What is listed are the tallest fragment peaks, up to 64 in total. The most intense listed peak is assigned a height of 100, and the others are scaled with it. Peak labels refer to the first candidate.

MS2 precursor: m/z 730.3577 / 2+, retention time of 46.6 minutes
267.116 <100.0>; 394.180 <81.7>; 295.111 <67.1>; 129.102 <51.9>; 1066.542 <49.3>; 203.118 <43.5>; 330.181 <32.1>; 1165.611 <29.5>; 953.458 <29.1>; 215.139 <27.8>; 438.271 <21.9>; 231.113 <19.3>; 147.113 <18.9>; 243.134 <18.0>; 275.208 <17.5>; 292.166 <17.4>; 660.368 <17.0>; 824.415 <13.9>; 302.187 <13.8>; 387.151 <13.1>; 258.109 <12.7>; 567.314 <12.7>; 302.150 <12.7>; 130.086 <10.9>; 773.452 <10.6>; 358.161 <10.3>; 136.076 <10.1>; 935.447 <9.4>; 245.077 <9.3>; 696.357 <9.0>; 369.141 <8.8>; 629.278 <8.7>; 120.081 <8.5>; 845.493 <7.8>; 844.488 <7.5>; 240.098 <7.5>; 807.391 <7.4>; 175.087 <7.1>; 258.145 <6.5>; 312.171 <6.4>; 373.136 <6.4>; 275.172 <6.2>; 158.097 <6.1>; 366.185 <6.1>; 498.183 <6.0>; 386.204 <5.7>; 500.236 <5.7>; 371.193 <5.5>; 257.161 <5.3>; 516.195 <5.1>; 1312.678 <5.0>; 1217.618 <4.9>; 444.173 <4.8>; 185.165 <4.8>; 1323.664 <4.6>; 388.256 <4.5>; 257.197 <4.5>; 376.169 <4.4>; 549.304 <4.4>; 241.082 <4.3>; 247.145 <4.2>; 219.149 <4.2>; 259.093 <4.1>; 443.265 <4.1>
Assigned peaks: immonium F = 120.081, y1-H2O = 129.102, y1-NH3 = 130.086, immonium Y = 136.076, y1 = 147.113, internal-LE-CO = 215.139, internal-FV-CO = 219.149, b2-CH4SO = 231.113, internal-EQ-H2O = 240.098, internal-EE-H2O = 241.082, internal-LE = 243.134, internal-FV = 247.145, y2-H2O = 257.197, internal-EQ = 258.109, internal-EE = 259.093, a2 = 267.116, y2 = 275.208, internal-YK = 292.166, b2 = 295.111, b3-CH4SO = 330.181, a3 = 366.185, internal-EQE-H2O = 369.141, internal-LEQ = 371.193, b3-H2O = 376.169, internal-EQE = 387.151, b3 = 394.180, y3 = 438.271, b4-CH4SO = 443.265, internal-LEQE = 500.236, internal-EQEE = 516.195, y4-H2O = 549.304, y4 = 567.314, y5 = 696.357, y6-NH3 = 807.391, y6 = 824.415, y7-H2O = 935.447, y7 = 953.458, y8 = 1066.542, y9 = 1165.611, y10 = 1312.678
Ranked matches:
1. M[Oxidation]FVLEQEEYKK: confident, 99%
Modified residues: oxidation on M1 | Calculated monoisotopic mass: 1458.7065 Da | Order not fixed by the main ion series: none

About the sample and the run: Species of origin: Homo sapiens. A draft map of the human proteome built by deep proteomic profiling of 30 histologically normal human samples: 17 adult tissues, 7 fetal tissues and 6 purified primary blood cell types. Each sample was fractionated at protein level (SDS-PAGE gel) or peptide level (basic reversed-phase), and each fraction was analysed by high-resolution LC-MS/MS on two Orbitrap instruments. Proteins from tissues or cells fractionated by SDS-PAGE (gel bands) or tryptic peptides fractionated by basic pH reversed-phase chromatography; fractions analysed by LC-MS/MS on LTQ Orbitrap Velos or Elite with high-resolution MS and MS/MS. Sample details: clinical group: histologically normal; time: adult; material: heart; extract: basic reversed-phase peptide fractionation; method: basic reversed-phase fractionation, LTQ Orbitrap Elite; fraction: 21. For these spectra the fragmentation method was HCD.